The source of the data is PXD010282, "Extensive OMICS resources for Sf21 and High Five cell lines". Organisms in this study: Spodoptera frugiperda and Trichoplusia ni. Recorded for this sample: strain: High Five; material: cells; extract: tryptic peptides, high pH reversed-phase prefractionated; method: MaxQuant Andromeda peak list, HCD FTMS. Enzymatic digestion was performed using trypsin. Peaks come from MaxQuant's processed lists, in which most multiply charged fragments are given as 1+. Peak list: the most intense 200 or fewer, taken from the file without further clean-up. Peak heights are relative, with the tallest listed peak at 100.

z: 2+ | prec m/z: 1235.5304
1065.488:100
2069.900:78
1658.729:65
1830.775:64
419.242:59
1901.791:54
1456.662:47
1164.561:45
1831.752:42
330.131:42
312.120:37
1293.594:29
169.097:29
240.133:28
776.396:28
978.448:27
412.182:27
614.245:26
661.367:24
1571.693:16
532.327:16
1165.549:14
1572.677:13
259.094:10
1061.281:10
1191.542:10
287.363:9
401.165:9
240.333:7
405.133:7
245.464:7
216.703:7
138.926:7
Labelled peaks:
  419.242 y3 +PFR
  532.327 y4 +L
  661.367 y5 +E
  776.396 y6 +D
  978.448 y8 +SD
  1065.488 y9 +S
  1164.561 y10 +V
  1293.594 y11 +E
  1456.662 y12 +Y
  1571.693 y13 +D
  1658.729 y14 +S
  1830.775 y16 +GD
  1901.791 y17 +A
  2069.900 y19 +PA
  259.094 b2 +EE
  330.131 b3 +A
  401.165 b4 +A
  312.120 b3-H2O
  169.097 internal AP
  240.133 internal AAP
  412.182 internal PAAGD
Peptide call: EEAAPAAGDSDYEVSSDDELPFR
Conf.: 99%
PTMs: none; Formula: C104H152N26O44; Calculated monoisotopic mass: 2469.0456 Da; Precursor mass error: +0.3 ppm; Cleavages seen: 16 of 22; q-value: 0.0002; Source protein: E3 ubiquitin-protein ligase RNF113A (LOC113500157, A0A7E5W8X9); Residues: 217-239; Order not fixed by the main ion series: P5-A6, G8-D9, S16-D17, P21-R23